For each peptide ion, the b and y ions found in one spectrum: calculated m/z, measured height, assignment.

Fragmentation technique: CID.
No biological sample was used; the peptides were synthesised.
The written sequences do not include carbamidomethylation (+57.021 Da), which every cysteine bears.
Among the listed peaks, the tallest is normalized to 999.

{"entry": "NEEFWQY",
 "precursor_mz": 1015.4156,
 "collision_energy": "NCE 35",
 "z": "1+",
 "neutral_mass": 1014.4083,
 "m_z": [706.283, 834.342, 520.204, 496.219, 643.287, 373.135, 772.330, 310.140, 901.373],
 "RelativeIntensity": [999, 979, 380, 310, 160, 140, 130, 30, 30],
 "label": ["b5", "b6", "b4", "y3", "y4", "b3", "y5", "y2", "y6"]}

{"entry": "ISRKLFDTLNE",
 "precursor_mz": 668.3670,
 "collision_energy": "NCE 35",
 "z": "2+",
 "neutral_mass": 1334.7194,
 "m_z": [594.840, 860.499, 1074.631, 537.819, 745.472, 598.404, 262.103, 961.547, 1188.674, 611.825, 485.319, 476.235, 481.277, 591.262, 738.330, 357.224, 375.187, 568.309, 430.753, 979.509, 373.240, 851.415],
 "RelativeIntensity": [999, 519, 360, 340, 250, 200, 160, 140, 140, 110, 90, 70, 70, 60, 60, 50, 50, 50, 40, 40, 20, 20],
 "label": ["b10^2+", "b7", "b9", "b9^2+", "b6", "b5", "y2", "b8", "b10", "y10^2+", "b4", "y4", "b8^2+", "y5", "y6", "b3", "y3", "y9^2+", "b7^2+", "y8", "b6^2+", "y7"]}

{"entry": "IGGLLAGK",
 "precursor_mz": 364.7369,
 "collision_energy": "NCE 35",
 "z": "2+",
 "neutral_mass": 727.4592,
 "m_z": [615.382, 558.361, 171.113, 388.255, 275.171, 341.218, 204.134, 228.134, 454.302, 501.340, 525.340, 147.113],
 "RelativeIntensity": [999, 609, 220, 190, 100, 100, 50, 50, 50, 40, 20, 10],
 "label": ["y7", "y6", "b2", "y4", "y3", "b4", "y2", "b3", "b5", "y5", "b6", "y1"]}

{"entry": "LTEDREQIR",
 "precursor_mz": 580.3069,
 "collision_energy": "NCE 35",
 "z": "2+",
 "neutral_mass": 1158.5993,
 "m_z": [351.206, 408.720, 985.495, 416.262, 744.352, 545.304, 872.411, 175.119, 523.765, 473.241, 615.310, 288.203, 215.139, 701.405, 436.709, 459.209],
 "RelativeIntensity": [999, 633, 222, 189, 133, 122, 111, 78, 78, 55, 55, 33, 22, 22, 11, 11],
 "label": ["y5^2+", "y6^2+", "b8", "y3", "b6", "y4", "b7", "y1", "y8^2+", "y7^2+", "b5", "y2", "b2", "y5", "b7^2+", "b4"]}

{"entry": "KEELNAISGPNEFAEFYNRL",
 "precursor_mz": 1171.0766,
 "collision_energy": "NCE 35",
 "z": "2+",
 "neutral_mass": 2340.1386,
 "m_z": [1543.718, 1456.686, 798.436, 712.378, 1399.664, 1656.802, 1059.526, 1105.529, 912.457, 841.420, 1153.585, 885.468, 1727.839, 565.309, 1629.776, 1841.882, 685.352, 942.489, 1282.627, 1188.568, 1429.696, 1107.029, 1500.733, 1776.844, 1954.966, 402.246, 500.271, 614.314, 1939.907, 772.362, 1039.542, 1042.508, 1302.611, 651.809],
 "RelativeIntensity": [999, 539, 270, 260, 260, 240, 200, 200, 170, 160, 160, 140, 130, 110, 100, 100, 80, 70, 70, 60, 60, 50, 50, 50, 50, 30, 30, 30, 30, 20, 20, 20, 20, 10],
 "label": ["y13", "y12", "b7", "y5", "y11", "y14", "y8", "b19^2+", "y7", "y6", "b11", "b8", "y15", "y4", "b15", "y16", "b6", "b9", "b12", "y9", "b13", "y19^2+", "b14", "b16", "y17", "y3", "b4", "b5", "b17", "y13^2+", "b10", "y18^2+", "y10", "y10^2+"]}

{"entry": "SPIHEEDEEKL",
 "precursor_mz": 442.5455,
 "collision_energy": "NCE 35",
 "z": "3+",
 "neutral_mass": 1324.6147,
 "m_z": [571.272, 404.677, 619.799, 185.092, 597.767, 298.176, 347.164, 389.239, 514.730, 633.309, 469.199, 435.235, 518.282, 533.720, 1066.432, 132.102, 260.197, 282.642, 317.158, 564.278, 891.394, 693.320, 762.352, 808.347],
 "RelativeIntensity": [999, 180, 180, 110, 110, 70, 70, 70, 70, 70, 60, 30, 30, 30, 30, 20, 20, 20, 20, 20, 20, 10, 10, 10],
 "label": ["y9^2+", "b7^2+", "y10^2+", "b2", "b10^2+", "b3", "b6^2+", "y3", "y8^2+", "y5", "b8^2+", "b4", "y4", "b9^2+", "b9", "y1", "y2", "b5^2+", "y5^2+", "b5", "y7", "b6", "y6", "b7"]}

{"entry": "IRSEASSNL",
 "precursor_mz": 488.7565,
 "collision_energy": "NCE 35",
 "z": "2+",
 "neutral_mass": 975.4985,
 "m_z": [423.209, 845.411, 731.368, 557.304, 644.336, 246.145, 333.177, 420.209, 270.192, 707.321, 357.224, 366.188, 863.422],
 "RelativeIntensity": [999, 333, 314, 259, 259, 148, 130, 130, 111, 92, 55, 19, 19],
 "label": ["b8^2+", "b8", "b7", "b5", "b6", "y2", "y3", "y4", "b2", "y7", "b3", "b7^2+", "y8"]}